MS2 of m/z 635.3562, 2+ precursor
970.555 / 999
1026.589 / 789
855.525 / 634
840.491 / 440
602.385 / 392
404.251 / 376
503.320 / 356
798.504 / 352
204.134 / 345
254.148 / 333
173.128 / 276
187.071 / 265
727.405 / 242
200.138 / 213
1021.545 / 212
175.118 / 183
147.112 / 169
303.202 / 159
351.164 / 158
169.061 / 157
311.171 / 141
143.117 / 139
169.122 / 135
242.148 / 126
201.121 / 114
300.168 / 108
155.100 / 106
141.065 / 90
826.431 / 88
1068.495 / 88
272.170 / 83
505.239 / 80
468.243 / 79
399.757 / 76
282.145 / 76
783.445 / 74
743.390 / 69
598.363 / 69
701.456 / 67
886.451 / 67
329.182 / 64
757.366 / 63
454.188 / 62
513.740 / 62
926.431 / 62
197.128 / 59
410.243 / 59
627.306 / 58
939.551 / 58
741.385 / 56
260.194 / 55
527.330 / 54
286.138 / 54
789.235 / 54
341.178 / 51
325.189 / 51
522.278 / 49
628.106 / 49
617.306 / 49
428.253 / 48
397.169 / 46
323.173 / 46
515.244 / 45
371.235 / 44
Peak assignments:
m/z 147.112: y1
m/z 204.134: y2
m/z 303.202: y3
m/z 404.251: y4
m/z 503.320: y5
m/z 602.385: y6
m/z 701.456: y7
m/z 798.504: y8
m/z 399.757: y8 2+
m/z 855.525: y9
m/z 970.555: y10
m/z 187.071: b2
m/z 169.061: b2-H2O
m/z 282.145: b3-H2O
m/z 397.169: b4-H2O
m/z 454.188: b5-H2O
m/z 173.128: internal-VT-CO
m/z 197.128: internal-PV
m/z 201.121: internal-VT
m/z 254.148: internal-GPV
m/z 286.138: internal-GID
Potential peptides: {"EGIDGPVVVTVGK": "99%"}
Mods: none
Backbone bonds with an ion: 11 of 12
Observed mass: 1268.698 Da
Order not shown by the fragments: E1-G2

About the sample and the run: The origin of the sample is Arabidopsis thaliana. Digestion enzyme: trypsin.